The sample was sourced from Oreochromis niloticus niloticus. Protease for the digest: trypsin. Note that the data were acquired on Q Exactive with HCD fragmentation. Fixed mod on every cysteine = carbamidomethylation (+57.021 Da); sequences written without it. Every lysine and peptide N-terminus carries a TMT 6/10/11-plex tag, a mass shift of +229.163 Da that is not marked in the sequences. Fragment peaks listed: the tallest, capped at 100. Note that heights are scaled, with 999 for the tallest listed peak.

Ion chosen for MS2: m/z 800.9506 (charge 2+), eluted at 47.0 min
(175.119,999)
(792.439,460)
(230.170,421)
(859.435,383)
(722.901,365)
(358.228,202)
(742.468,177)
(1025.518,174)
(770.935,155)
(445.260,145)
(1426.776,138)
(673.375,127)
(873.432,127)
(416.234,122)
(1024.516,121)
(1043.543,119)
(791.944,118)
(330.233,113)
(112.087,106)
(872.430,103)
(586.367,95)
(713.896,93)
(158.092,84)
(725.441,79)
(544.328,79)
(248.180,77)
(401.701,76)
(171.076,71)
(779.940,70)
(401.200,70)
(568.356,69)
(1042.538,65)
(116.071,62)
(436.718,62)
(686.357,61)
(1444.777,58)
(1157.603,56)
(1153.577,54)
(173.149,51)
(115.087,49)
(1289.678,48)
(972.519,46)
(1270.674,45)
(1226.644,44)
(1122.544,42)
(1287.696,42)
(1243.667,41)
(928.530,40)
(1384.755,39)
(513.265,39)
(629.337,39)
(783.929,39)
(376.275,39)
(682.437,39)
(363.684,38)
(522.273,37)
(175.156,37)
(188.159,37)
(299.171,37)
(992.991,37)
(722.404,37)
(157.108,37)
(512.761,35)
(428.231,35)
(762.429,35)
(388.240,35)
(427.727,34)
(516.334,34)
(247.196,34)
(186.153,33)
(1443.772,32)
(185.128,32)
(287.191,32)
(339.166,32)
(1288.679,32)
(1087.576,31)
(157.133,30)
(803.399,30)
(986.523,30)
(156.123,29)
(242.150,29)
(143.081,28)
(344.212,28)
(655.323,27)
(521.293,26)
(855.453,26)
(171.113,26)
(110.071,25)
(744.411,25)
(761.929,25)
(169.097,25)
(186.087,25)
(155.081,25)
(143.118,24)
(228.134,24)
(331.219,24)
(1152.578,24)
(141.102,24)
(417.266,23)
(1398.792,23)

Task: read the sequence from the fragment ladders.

The neutral mass of the precursor (m/z 800.9506, 2+) is 1599.887 Da.

y series from the C-terminal end, starting value H2O + H+ (19.018):
y1 175.119: +156.101 = R
y2 331.219: +156.100 = R
y? 742.468: +411.249 = a gap of unknown composition
y? 928.530: +186.062 = maybe W, or A + D, or E + G; order not shown
y? 1243.667: +315.137 = maybe E + W; order not shown
Gap between the last y ion and the whole peptide (MH+): 357.23 = Q with the terminal +229.16

Starting from a proton (1.007), the b series reads from the N-terminus:
b1 358.228: +357.221 = Q with the terminal +229.16
b2 445.260: +87.032 = S
b3 544.328: +99.068 = V
b4 673.375: +129.047 = E
b5 744.411: +71.036 = A
b6 859.435: +115.024 = D
b7 972.519: +113.084 = L/I
b9 1157.603: +185.084 = maybe A + N, or G + Q; order not shown
b10 1270.674: +113.071 = L/I
b11 1426.776: +156.102 = R
From the end of the b ladder to the whole peptide (MH+, less water): 156.11 = R

Reading, N- to C-terminus: QSVEADL(185.084 Da)LRR (unresolved stretches are given as masses). Mass does not tell L from I, so L stands for either.

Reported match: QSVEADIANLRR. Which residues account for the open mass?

185.084 = AN (calculated 185.080)
Whole peptide: calculated 1599.890 Da, measured 1599.887.

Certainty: very high, 99%
Peak labels:
* 112.087 = Imm-R-NH3
* 157.108 = y1-H2O
* 157.133 = internal IA-CO
* 158.092 = y1-NH3
* 175.119 = y1
* 185.128 = internal IA
* 186.087 = internal AN
* 228.134 = internal NL
* 230.170 = cleaved tag
* 299.171 = internal IAN
* 330.233 = a1
* 331.219 = y2
* 358.228 = b1
* 417.266 = a2
* 428.231 = b2-NH3
* 445.260 = b2
* 516.334 = a3
* 544.328 = b3
* 673.375 = b4
* 713.896 = b11²⁺
* 725.441 = y6-NH3
* 742.468 = y6
* 744.411 = b5
* 791.944 = p-H2O²⁺
* 792.439 = p-NH3²⁺
* 859.435 = b6
* 928.530 = y8
* 972.519 = b7
* 1157.603 = b9
* 1226.644 = y11-NH3
* 1243.667 = y11
* 1270.674 = b10
* 1398.792 = a11
* 1426.776 = b11